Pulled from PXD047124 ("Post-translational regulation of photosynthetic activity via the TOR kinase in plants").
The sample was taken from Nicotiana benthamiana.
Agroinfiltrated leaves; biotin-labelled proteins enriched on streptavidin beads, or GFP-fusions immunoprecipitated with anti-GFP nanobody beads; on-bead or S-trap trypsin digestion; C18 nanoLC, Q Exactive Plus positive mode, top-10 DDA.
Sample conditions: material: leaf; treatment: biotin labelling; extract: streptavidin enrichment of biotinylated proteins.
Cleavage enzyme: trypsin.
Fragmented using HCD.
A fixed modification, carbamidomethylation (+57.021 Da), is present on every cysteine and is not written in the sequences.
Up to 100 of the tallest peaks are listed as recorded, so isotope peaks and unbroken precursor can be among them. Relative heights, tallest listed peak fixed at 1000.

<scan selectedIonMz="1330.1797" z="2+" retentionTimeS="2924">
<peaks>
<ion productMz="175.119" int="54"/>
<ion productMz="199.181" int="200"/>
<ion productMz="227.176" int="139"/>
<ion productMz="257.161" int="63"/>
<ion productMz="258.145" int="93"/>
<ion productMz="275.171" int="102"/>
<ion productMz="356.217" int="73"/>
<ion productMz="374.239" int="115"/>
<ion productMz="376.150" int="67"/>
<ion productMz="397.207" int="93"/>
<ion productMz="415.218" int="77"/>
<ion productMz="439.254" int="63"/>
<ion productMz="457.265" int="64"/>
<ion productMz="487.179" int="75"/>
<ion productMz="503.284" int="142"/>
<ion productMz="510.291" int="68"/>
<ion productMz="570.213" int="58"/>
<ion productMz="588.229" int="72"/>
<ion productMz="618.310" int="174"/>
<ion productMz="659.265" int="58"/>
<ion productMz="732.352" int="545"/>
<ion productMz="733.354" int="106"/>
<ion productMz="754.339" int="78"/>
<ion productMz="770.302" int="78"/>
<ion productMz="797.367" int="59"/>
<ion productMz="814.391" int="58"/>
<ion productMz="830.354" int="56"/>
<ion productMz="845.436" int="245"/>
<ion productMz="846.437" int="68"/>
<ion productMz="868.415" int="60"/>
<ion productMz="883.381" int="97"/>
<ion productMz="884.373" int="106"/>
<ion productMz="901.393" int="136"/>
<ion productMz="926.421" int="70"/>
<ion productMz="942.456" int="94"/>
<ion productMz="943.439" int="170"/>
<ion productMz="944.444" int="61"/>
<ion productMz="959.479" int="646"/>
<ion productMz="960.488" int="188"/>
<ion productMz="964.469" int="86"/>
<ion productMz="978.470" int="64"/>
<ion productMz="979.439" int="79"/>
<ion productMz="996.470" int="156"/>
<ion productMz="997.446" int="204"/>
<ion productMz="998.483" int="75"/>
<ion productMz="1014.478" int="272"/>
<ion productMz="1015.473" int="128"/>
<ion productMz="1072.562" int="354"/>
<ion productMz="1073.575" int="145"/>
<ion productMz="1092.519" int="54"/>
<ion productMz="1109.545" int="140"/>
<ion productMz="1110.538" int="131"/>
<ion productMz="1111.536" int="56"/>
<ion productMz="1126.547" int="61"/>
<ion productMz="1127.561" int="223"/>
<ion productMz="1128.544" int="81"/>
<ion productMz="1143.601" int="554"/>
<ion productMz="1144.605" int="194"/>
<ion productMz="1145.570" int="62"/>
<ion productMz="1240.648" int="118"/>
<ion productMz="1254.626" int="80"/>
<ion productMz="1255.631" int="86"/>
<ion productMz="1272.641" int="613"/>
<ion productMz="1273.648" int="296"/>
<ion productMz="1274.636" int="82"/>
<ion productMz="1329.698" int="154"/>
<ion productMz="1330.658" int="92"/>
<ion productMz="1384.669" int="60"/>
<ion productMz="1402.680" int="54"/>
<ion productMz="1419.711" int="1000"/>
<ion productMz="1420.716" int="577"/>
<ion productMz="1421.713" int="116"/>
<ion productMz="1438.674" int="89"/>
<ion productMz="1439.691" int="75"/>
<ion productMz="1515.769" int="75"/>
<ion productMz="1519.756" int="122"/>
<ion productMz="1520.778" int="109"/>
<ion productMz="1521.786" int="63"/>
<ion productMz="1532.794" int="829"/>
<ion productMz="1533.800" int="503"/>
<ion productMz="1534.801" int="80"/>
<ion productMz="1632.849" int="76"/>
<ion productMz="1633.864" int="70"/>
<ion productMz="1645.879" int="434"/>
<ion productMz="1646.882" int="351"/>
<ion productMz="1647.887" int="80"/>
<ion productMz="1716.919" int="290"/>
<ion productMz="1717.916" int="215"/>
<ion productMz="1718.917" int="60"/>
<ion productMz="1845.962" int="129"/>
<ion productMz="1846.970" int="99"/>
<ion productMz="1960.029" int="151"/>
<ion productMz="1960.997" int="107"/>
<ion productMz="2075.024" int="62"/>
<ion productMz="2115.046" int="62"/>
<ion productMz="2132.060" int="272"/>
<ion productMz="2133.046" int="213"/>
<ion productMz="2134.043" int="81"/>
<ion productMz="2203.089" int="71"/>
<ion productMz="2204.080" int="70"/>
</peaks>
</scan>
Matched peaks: y2 = 275.171, y3 = 374.239, y4 = 503.284, y5 = 618.310, y6 = 732.352, y7 = 845.436, y8 = 959.479, y9 = 1072.562, y10 = 1143.601, y11 = 1272.641, y12 = 1419.711, y13 = 1532.794, y14 = 1645.879, y15 = 1716.919, y16 = 1845.962, y18 = 2075.024, y19 = 2132.060, y20 = 2203.089, b2 = 227.176, b3 = 356.217, b4 = 457.265, b8 = 814.391, b9 = 943.439, b10 = 1014.478, b11 = 1127.561, b12 = 1240.648, y2-H2O = 257.161, y2-NH3 = 258.145, y8-NH3 = 942.456, y11-H2O = 1254.626, y12-NH3 = 1402.680, y13-NH3 = 1515.769, b4-H2O = 439.254, b5-H2O = 510.291, b8-NH3 = 797.367, b10-H2O = 996.470, b10-NH3 = 997.446, b11-H2O = 1109.545, a2 = 199.181, IETA internal = 415.218, y6 iso1 = 733.354, y7 iso1 = 846.437, b9 iso1 = 944.444, y8 iso1 = 960.488, b10 iso1 = 1015.473, y9 iso1 = 1073.575, b11-H2O iso1 = 1110.538, b11-H2O iso2 = 1111.536, y10 iso1 = 1144.605, y11-H2O iso1 = 1255.631, y11 iso1 = 1273.648, y12 iso1 = 1420.716, y12 iso2 = 1421.713, y13 iso1 = 1533.800, y13 iso2 = 1534.801, y14 iso1 = 1646.882, y14 iso2 = 1647.887, y15 iso1 = 1717.916, y15 iso2 = 1718.917, y16 iso1 = 1846.970, y19 iso1 = 2133.046, y19 iso2 = 2134.043, y20 iso1 = 2204.080
What it could be:
#1 IIETAGDNEALLFEALNINDEVQK: 99%
Calculated mass: 2658.3388 Da
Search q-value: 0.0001